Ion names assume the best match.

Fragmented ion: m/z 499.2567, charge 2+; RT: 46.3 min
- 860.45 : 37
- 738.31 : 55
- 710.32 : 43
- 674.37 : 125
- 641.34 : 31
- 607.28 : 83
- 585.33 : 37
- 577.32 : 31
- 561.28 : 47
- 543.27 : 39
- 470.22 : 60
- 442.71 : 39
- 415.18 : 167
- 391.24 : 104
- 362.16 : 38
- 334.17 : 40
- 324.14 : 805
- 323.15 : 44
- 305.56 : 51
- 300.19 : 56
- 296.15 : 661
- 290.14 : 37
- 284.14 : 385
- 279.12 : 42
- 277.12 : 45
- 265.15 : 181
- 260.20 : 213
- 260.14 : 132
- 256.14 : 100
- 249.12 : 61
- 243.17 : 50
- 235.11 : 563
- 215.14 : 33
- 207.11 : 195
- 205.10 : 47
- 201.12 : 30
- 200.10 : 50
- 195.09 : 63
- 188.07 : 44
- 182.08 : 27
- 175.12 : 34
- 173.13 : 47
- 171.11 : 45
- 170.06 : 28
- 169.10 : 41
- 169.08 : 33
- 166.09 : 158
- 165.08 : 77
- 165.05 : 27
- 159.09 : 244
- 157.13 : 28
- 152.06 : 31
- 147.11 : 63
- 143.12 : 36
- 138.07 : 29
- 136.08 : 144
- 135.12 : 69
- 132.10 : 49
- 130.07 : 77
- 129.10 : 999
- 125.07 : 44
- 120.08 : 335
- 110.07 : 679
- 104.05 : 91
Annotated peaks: y1 = 132.10, y2 = 260.20, y3 = 391.24, y4 = 577.32, y5 = 674.37, y6 = 860.45, b2 = 324.14, b4 = 607.28, b5 = 738.31, y2-NH3 = 243.17, a2 = 296.15, a5 = 710.32, internal PWM = 415.18, internal WPW = 470.22, internal PWMK = 543.27, imm(M) = 104.05, imm(H) = 110.07, imm(W) = 159.09
Best hit: HWPWMKL [99%]
Theoretical neutral mass: 996.5004 Da
Precursor error: -1.5 ppm
Bond coverage: 6 of 6
Precursor neutral mass: 996.499 Da
Stretches of unproven order: none

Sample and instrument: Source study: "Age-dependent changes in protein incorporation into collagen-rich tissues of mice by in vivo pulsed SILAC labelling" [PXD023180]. The material is from Mus musculus. Experimental condition: treatment: pulsed SILAC heavy lysine diet. For digestion, trypsin was used. Fragmentation technique: HCD.